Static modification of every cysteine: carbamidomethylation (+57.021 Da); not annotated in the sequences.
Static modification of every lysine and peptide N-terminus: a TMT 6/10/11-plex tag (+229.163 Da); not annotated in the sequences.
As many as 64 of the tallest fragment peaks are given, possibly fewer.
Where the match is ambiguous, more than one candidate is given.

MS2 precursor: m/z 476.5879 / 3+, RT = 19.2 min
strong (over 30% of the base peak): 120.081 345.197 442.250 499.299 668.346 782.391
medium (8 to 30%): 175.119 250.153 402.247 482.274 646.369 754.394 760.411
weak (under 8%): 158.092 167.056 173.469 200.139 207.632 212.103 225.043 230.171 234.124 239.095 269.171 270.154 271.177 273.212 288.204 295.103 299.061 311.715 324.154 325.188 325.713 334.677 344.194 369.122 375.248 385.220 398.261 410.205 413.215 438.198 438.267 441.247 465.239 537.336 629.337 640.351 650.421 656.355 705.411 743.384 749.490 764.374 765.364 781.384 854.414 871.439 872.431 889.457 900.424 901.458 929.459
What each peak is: 120.081: immonium F; 158.092: y1-NH3; 175.119: y1; 212.103: int. PN; 230.171: tag ion; 250.153: y4++; 271.177: y2-NH3; 288.204: y2; 324.154: int. PPE; 325.188: int. PNI; 345.197: b1; 385.220: y3-NH3; 402.247: y3; 438.198: int. PPEN; 442.250: b2; 482.274: y4-NH3; 499.299: y4; 629.337: y5-NH3; 640.351: a4; 646.369: y5; 668.346: b4; 743.384: y6-NH3; 754.394: a5; 760.411: y6; 764.374: b5-H2O; 765.364: b5-NH3; 782.391: b5; 871.439: y7-H2O; 872.431: y7-NH3; 889.457: y7; 901.458: a6; 929.459: b6
Leading candidate: DPPENFPNIR (confident)
PTMs: only the fixed ones
Protein match: 1,3-beta-glucan synthase (CHLRE_13g574900v5, A0A2K3CZX6)
Precursor neutral mass: 1426.742 Da
Order taken from the database: none

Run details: The sample was prepared from Chlamydomonas reinhardtii. Experimental condition: material: extracellular vesicles from culture medium. Peptides were produced with trypsin as the protease. Setup: Orbitrap Fusion, HCD.